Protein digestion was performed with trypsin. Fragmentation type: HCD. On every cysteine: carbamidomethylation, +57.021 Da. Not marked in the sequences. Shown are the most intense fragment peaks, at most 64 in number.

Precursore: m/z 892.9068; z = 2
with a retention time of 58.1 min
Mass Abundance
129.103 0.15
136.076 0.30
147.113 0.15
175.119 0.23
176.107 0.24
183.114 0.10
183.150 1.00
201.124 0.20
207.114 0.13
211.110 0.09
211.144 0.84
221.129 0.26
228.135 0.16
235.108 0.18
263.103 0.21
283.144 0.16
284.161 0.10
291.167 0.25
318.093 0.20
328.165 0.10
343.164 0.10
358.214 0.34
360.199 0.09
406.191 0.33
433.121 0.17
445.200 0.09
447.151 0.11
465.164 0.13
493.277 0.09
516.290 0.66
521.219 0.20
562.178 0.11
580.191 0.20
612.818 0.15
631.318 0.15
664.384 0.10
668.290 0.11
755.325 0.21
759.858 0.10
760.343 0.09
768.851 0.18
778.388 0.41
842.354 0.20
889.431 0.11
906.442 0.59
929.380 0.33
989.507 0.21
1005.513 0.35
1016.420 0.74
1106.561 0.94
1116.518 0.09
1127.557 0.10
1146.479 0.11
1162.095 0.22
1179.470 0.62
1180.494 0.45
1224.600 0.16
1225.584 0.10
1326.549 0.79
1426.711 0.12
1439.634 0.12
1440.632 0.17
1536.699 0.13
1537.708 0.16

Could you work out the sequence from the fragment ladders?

The precursor ion at m/z 892.9068 carries charge 2+, so its neutral mass is 1783.799 Da.

From a start of water plus a proton (19.018), the y ions read from the C-terminal end:
y1 147.113: +128.095 = K
y3 291.167: +144.054 = a gap that could be G + S
y4 406.191: +115.024 = D
y5 521.219: +115.028 = D
y6 668.290: +147.071 = F
y7 755.325: +87.035 = S
y8 842.354: +87.029 = S
y9 929.380: +87.026 = S
y10 1016.420: +87.040 = S
y11 1179.470: +163.050 = Y
y12 1326.549: +147.079 = F
y13 1439.634: +113.085 = L/I
y14 1536.699: +97.065 = P
End of the y ladder to MH+: 248.11 = a gap that could be F + T

Together the steps give [gap 248.11]PLFYSSSSFDD[gap 144.054]K, with each open stretch written as its mass. Read L as L or I.

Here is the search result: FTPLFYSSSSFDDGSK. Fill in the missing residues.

248.11 = FT (calculated 248.116)
144.054 = GS (calculated 144.053)
Total: 1783.794 Da calculated, 1783.799 Da from the precursor.

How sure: 99%
Ions assigned: 129.103 y1-H2O, 136.076 imm Y, 147.113 y1, 221.129 a2, 291.167 y3, 328.165 b3-H2O, 358.214 int(PLF), 406.191 y4, 465.164 int(SFDD), 521.219 y5, 668.290 y6, 755.325 y7, 760.343 y14-NH3(2+), 768.851 y14(2+), 842.354 y8, 929.380 y9, 1016.420 y10, 1179.470 y11, 1326.549 y12, 1439.634 y13, 1440.632 y13 M+1, 1536.699 y14, 1537.708 y14 M+1